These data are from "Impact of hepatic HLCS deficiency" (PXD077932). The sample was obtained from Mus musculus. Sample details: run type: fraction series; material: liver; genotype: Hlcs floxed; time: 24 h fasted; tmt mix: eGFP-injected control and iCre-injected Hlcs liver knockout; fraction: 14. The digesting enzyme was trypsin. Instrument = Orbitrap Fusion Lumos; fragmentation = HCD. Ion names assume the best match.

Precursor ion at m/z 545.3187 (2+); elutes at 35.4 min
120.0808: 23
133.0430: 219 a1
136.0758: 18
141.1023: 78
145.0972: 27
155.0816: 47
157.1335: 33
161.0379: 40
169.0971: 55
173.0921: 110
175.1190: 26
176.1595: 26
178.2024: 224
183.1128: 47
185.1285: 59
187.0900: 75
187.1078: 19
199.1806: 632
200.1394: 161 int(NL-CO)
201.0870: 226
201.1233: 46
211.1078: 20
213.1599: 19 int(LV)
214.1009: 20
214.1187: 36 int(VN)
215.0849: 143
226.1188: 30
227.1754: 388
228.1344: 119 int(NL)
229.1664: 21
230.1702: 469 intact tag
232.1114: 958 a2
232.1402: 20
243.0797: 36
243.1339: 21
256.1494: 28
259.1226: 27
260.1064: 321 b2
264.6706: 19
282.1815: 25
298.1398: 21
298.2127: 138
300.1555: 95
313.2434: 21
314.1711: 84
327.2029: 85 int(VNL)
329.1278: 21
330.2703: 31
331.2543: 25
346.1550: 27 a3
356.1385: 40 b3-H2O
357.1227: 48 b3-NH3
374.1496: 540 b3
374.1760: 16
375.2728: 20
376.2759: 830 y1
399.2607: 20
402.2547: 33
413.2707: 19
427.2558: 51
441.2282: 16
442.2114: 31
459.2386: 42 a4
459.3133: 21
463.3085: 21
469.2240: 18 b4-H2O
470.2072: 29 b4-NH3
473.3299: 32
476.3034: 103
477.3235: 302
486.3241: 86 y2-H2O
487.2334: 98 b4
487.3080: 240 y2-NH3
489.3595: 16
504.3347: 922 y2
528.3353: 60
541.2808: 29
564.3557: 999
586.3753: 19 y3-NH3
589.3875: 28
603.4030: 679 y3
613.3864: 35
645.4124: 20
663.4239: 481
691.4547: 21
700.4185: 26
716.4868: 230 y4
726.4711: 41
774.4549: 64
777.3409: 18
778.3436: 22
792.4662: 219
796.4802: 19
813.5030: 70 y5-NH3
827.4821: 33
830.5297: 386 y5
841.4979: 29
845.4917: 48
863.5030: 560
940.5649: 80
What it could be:
1. C[Carbamidomethyl]VNLVQK[TMT6plex] (99%)
Modified residues: carbamidomethylation on C1 and a TMT 6/10/11-plex tag on K7
Formula: C44[13C]4H85N12[15N]O13S
Monoisotopic mass: 1088.6215 Da
Matched intensity: 50%
Cleavages seen: 5 of 6
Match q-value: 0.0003
Protein's organism: Mus musculus
Observed mass: 1088.623 Da
Stretches of unproven order: C1-V2